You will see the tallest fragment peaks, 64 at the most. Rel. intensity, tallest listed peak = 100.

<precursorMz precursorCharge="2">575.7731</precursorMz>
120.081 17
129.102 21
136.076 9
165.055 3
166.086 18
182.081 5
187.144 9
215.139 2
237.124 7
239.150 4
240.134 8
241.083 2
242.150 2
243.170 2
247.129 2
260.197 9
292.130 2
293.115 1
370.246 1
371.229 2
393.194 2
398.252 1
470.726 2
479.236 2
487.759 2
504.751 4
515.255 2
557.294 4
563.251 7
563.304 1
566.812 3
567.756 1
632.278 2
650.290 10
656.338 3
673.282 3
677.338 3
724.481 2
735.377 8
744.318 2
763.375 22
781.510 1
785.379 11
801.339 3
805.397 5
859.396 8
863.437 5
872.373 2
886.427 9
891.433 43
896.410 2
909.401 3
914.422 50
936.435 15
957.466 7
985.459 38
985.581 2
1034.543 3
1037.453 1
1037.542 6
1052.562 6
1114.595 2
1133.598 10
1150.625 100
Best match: LQREEEEAF
Chance of being right: 99%
Mods: none
Formula: C49H75N13O19
Theoretical neutral mass: 1149.5302 Da
Precursor error: +1.2 ppm
Cleavages seen: 7 of 8
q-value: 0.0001
Protein match: Rab5 GDP/GTP exchange factor (RABGEF1, Q9UJ41)
Protein positions: 61-69
Protein's organism: Homo sapiens
Observed mass: 1149.532 Da
Annotated peaks: 914.422 is b7, 985.459 is b8, 166.086 is y1, 120.081 is F immonium, 785.379 is b6, 886.427 is a7, 237.124 is y2, 957.466 is a8, 909.401 is y7, 656.338 is b5, 393.194 is b6^2+, 896.410 is b7-H2O, 242.150 is b2, 1037.453 is y8, 398.252 is b3

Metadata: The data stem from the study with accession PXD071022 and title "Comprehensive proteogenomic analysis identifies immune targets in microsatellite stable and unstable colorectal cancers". The sample analysed here came from Homo sapiens. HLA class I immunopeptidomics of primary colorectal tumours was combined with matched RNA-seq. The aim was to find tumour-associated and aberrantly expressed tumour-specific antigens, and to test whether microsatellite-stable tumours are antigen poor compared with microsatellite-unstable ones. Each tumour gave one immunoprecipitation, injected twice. Sample conditions: material: primary tumor tissue (colon); clinical group: colorectal adenocarcinoma; extract: HLA class I peptides (W6/32 immunoprecipitation). The peptides were measured without protease digestion. The mass spectrometer used for acquisition was Orbitrap Ascend.